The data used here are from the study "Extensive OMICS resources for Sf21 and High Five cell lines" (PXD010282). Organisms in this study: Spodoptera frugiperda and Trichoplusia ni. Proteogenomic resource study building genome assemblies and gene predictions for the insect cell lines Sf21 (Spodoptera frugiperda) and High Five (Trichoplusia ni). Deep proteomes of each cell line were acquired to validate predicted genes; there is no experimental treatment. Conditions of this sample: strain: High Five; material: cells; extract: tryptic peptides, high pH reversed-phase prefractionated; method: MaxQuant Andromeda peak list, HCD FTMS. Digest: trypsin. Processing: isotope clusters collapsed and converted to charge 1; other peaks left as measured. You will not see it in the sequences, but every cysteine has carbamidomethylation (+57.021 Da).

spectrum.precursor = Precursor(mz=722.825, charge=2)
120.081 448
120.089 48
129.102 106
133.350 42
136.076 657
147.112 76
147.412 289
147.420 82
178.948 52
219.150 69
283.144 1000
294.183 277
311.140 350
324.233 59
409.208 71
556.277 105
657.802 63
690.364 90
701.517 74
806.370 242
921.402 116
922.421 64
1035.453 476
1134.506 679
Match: YFVNDSYFDFK
Match confidence: 99%
PTMs: none
Formula: C71H89N13O20
Theoretical neutral mass: 1443.6347 Da
Protein: Serine protease K12H4.7 (LOC113496074, A0A7E5VRR0)
Taxon: Trichoplusia ni
Precursor neutral mass: 1443.635 Da
Order taken from the database: Y1-F2, S6-Y7
Explained peaks:
imm. F 120.081
y1-H2O 129.102
imm. Y 136.076
y1 147.112
a2 283.144
y2 294.183
b2 311.140
y3 409.208
y4 556.277
y6 806.370
y7 921.402
y8 1035.453
y9 1134.506